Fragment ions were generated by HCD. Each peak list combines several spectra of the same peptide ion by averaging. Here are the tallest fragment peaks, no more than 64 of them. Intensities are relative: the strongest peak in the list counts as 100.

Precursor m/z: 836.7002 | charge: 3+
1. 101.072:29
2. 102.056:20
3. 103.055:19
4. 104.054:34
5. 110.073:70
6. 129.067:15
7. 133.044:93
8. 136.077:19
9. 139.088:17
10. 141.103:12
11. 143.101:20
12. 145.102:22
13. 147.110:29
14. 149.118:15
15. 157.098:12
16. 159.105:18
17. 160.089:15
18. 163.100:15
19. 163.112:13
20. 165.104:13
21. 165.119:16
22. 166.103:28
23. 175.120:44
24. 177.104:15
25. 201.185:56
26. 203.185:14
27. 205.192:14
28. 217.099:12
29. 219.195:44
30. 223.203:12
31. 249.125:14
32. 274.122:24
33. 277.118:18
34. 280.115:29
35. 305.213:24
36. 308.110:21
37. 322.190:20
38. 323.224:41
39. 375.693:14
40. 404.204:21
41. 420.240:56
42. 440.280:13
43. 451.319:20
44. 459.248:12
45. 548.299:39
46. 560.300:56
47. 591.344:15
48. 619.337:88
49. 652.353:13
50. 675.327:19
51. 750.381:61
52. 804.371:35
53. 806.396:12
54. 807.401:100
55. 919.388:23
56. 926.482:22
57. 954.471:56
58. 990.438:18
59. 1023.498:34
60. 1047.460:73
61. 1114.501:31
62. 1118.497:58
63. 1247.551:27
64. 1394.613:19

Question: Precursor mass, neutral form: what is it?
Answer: Subtract 1.00728 from the m/z and multiply the result by 3: 2507.079 Da.

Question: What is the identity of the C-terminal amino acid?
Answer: Arginine, i.e. R.

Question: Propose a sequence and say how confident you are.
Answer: (itraq8)-DQAMGFC(cam)FEAGADEDTHFR (confidence 99%)

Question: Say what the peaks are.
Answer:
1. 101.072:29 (immonium Q)
2. 102.056:20 (immonium E)
3. 103.055:19 (none)
4. 104.054:34 (immonium M)
5. 110.073:70 (immonium H)
6. 129.067:15 (internal AG)
7. 133.044:93 (immonium C(cam))
8. 136.077:19 (none)
9. 139.088:17 (none)
10. 141.103:12 (none)
11. 143.101:20 (none)
12. 145.102:22 (none)
13. 147.110:29 (none)
14. 149.118:15 (none)
15. 157.098:12 (none)
16. 159.105:18 (none)
17. 160.089:15 (none)
18. 163.100:15 (none)
19. 163.112:13 (none)
20. 165.104:13 (none)
21. 165.119:16 (none)
22. 166.103:28 (none)
23. 175.120:44 (y1)
24. 177.104:15 (none)
25. 201.185:56 (none)
26. 203.185:14 (none)
27. 205.192:14 (none)
28. 217.099:12 (none)
29. 219.195:44 (none)
30. 223.203:12 (none)
31. 249.125:14 (internal FE-CO)
32. 274.122:24 (none)
33. 277.118:18 (internal FE)
34. 280.115:29 (internal FC(cam)-CO)
35. 305.213:24 (intact tag)
36. 308.110:21 (internal FC(cam))
37. 322.190:20 (y2)
38. 323.224:41 (none)
39. 375.693:14 (none)
40. 404.204:21 (none)
41. 420.240:56 (b1)
42. 440.280:13 (none)
43. 451.319:20 (none)
44. 459.248:12 (y3)
45. 548.299:39 (b2)
46. 560.300:56 (y4)
47. 591.344:15 (a3)
48. 619.337:88 (b3)
49. 652.353:13 (none)
50. 675.327:19 (y5)
51. 750.381:61 (b4)
52. 804.371:35 (y6)
53. 806.396:12 (none)
54. 807.401:100 (b5)
55. 919.388:23 (y7)
56. 926.482:22 (a6)
57. 954.471:56 (b6)
58. 990.438:18 (y8)
59. 1023.498:34 (none)
60. 1047.460:73 (y9)
61. 1114.501:31 (b7)
62. 1118.497:58 (y10)
63. 1247.551:27 (y11)
64. 1394.613:19 (y12)

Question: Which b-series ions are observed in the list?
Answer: b1, b2, b3, b4, b5, b6 and b7.

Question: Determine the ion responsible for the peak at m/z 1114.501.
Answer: Ion b7 is the peak at m/z 1114.501: the first 7 residues (DQAMGFC), charge 1+.